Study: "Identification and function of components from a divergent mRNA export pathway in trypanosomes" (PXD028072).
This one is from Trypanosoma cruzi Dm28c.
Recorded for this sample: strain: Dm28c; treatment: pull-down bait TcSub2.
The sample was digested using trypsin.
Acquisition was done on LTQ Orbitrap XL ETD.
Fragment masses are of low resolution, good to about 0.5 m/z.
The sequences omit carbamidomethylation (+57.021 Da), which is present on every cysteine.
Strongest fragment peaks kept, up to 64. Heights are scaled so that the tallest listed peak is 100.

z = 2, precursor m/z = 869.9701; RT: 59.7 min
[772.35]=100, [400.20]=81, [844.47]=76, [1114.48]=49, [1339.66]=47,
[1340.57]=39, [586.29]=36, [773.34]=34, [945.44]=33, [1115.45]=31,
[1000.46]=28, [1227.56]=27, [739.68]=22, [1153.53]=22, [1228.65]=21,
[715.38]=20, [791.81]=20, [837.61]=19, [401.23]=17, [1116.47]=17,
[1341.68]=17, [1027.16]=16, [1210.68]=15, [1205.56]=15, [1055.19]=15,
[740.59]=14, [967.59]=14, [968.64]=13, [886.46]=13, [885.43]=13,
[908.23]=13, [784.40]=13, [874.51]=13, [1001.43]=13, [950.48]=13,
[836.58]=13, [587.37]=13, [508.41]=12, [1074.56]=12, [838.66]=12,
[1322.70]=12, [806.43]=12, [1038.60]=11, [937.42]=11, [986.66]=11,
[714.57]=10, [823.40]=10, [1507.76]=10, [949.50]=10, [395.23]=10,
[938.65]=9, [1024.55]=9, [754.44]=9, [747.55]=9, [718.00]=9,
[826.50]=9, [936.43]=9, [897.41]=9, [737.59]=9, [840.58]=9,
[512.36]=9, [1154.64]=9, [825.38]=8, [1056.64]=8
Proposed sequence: LVVSLINDIGEGEPAGR
Match probability: 99%
Calculated mass: 1737.9261 Da | Error: -0.3 ppm | Bond coverage: 11 of 16 | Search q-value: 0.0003 | Protein match: MIF4G domain-containing protein (TCDM_03311, V5BTU8) | Residues: 208-224 | Species: Trypanosoma cruzi | Measured neutral mass: 1737.926 Da | Residues the ladder does not order: L1-V3, S4-L5, P14-A15, G16-R17
Peak assignments: 400.20 -> y4 | 586.29 -> y6 | 715.38 -> y7 | 772.35 -> y8 | 885.43 -> y9 | 1000.46 -> y10 | 1114.48 -> y11 | 1227.56 -> y12 | 714.57 -> y14++ | 512.36 -> b5 | 967.59 -> b9 | 1024.55 -> b10 | 1153.53 -> b11 | 1210.68 -> b12 | 1339.66 -> b13 | 1507.76 -> b15 | 949.50 -> b9-H2O | 950.48 -> b9-NH3 | 1322.70 -> b13-NH3 | 826.50 -> a8 | 401.23 -> y4 iso1 | 587.37 -> y6 iso1 | 773.34 -> y8 iso1 | 1001.43 -> y10 iso1 | 1115.45 -> y11 iso1 | 1154.64 -> b11 iso1 | 1228.65 -> y12 iso1